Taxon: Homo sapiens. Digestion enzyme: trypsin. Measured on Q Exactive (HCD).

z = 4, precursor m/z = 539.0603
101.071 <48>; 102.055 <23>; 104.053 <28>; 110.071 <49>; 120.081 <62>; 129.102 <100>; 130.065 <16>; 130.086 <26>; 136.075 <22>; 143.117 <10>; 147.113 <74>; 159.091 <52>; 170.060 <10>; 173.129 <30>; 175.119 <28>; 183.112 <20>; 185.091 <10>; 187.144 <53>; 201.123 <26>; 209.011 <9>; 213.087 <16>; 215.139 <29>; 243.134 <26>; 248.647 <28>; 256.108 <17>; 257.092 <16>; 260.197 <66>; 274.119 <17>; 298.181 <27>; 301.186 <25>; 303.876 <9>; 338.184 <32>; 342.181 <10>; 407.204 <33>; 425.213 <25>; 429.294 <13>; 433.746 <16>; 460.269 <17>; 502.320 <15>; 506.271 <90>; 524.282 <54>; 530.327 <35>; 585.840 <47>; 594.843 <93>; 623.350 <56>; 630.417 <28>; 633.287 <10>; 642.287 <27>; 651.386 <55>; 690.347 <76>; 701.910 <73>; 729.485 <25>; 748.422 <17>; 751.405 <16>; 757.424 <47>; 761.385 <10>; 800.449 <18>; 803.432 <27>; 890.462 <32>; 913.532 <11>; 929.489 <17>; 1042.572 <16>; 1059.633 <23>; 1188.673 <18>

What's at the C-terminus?
Lysine, K.

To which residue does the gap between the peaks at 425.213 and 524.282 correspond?
Delta = 99.069; match: valine (V) (residue mass 99.068).

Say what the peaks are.
147.113 (y1), 260.197 (y2), 502.320 (y4), 630.417 (y5), 729.485 (y6), 429.294 (y7^2), 1059.633 (y9), 530.327 (y9^2), 1188.673 (y10), 594.843 (y10^2), 651.386 (y11^2), 701.910 (y12^2), 201.123 (b2), 338.184 (b3), 425.213 (b4), 524.282 (b5), 623.350 (b6), 751.405 (b7), 129.102 (y1-H2O), 130.086 (y1-NH3), 585.840 (y10-H2O^2), 757.424 (y13-NH3^2), 183.112 (b2-H2O), 407.204 (b4-H2O), 506.271 (b5-H2O), 173.129 (a2), 187.144 (TL-CO internal), 215.139 (TL internal), 243.134 (LE internal), 101.071 (Q immonium), 102.055 (E immonium), 110.071 (H immonium)

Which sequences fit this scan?
1. SLHSVVQTLESDKVKLELK 99%

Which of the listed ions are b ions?
b2, b3, b4, b5, b6 and b7.

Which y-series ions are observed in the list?
y1, y2, y4, y5, y6, y7, y9, y10, y11 and y12.